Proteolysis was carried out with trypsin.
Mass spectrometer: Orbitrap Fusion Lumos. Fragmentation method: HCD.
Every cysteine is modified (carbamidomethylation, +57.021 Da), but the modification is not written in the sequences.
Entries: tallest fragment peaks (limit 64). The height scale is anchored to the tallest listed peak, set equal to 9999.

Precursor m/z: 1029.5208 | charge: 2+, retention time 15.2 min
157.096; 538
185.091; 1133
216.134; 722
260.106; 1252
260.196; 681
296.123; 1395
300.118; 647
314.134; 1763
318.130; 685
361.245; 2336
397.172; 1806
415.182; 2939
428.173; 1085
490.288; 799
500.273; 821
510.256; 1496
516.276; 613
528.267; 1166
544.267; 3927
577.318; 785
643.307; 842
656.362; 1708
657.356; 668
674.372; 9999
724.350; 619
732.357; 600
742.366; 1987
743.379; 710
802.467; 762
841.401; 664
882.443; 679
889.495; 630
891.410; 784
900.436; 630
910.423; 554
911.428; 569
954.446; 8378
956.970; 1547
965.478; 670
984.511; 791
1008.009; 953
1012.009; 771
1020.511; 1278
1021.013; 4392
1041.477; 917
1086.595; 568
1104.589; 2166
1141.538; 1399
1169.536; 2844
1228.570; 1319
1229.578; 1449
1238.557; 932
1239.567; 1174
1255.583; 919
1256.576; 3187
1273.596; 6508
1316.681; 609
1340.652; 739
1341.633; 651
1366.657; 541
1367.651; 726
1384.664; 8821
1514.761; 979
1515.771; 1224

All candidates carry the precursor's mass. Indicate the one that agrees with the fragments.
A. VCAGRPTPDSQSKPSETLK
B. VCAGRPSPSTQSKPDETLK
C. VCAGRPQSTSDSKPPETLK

Answer: A
b and y ions that find a matching peak: 18 for A, 8 for B and 6 for C.

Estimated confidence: 99%
Fragment ions: 157.096 is int PS-CO, 185.091 is int PS, 216.134 is int SK, 260.106 is b2, 260.196 is y2, 296.123 is int TPD-H2O, 300.118 is int PDS, 314.134 is int TPD, 318.130 is int SET, 361.245 is y3, 415.182 is int PSET, 490.288 is y4, 500.273 is y9-H2O²⁺, 528.267 is int PSETL, 544.267 is b5, 577.318 is y5, 643.307 is int PDSQSK, 656.362 is y6-H2O, 674.372 is y6, 724.350 is b7-H2O, 732.357 is b14-H2O²⁺, 742.366 is b7, 802.467 is y7, 889.495 is y8, 891.410 is b17-NH3²⁺, 954.446 is b9, 1020.511 is precursor-H2O²⁺, 1021.013 is precursor-NH3²⁺, 1041.477 is b10, 1104.589 is y10, 1141.538 is a11, 1169.536 is b11, 1228.570 is a12, 1229.578 is a12+i, 1238.557 is b12-H2O, 1239.567 is b12-H2O+i, 1256.576 is b12, 1316.681 is y12, 1366.657 is b13-H2O, 1367.651 is b13-H2O+i, 1384.664 is b13, 1514.761 is y14, 1515.771 is y14+i